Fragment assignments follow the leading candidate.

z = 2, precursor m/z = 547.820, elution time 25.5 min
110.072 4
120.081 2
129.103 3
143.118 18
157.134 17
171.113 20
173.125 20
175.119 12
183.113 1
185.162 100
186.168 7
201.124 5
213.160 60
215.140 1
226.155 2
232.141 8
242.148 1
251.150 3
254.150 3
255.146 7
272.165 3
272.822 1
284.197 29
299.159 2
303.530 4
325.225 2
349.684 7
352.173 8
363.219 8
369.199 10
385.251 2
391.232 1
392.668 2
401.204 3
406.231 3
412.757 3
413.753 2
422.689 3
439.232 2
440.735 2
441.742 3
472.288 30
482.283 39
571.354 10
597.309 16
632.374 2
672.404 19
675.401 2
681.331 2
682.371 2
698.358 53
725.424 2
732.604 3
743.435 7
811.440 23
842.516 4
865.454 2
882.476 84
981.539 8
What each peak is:
* 185.162 = a2
* 882.476 = y8
* 213.160 = b2
* 698.358 = y6
* 482.283 = y4
* 284.197 = b3
* 811.440 = y7
* 171.113 = VA internal
* 143.118 = VA-CO internal
* 597.309 = y5
* 175.119 = y1
* 369.199 = y3
* 232.141 = y2
* 352.173 = y3-NH3
* 981.539 = y9
* 349.684 = y6(2+)
* 110.072 = imm. H
* 401.204 = AITD internal
* 251.150 = IH internal
* 406.231 = y7(2+)
* 441.742 = y8(2+)
* 865.454 = y8-NH3
* 681.331 = y6-NH3
* 299.159 = y5(2+)
* 215.140 = IT internal
ID: IVAITDIHGR (prob. 99%)
Calculated mass: 1093.6244 Da; Explained intensity: 74%; Backbone bonds with an ion: 9 of 9; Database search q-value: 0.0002; Protein match: Calcineurin-like phosphoesterase domain-containing protein (PF0282, Q8U415); Residues whose order the peaks leave open: none

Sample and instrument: This sample is of Pyrococcus furiosus origin. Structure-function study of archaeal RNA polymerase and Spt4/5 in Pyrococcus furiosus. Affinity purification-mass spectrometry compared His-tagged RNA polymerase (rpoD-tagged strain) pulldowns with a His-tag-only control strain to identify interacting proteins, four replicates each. Conditions of this sample: strain: HisOnly; material: His-tag affinity eluate from cell lysate; genotype: plasmid expressing 6xHis-tag only; treatment: pulldown bait: His-tag only (control); time: 12 hours growth; medium: half-strength SME with yeast extract, peptone, pyruvate; setting: 95 °C, anaerobic. The digest was prepared with trypsin. MS/MS acquired on Q Exactive HF.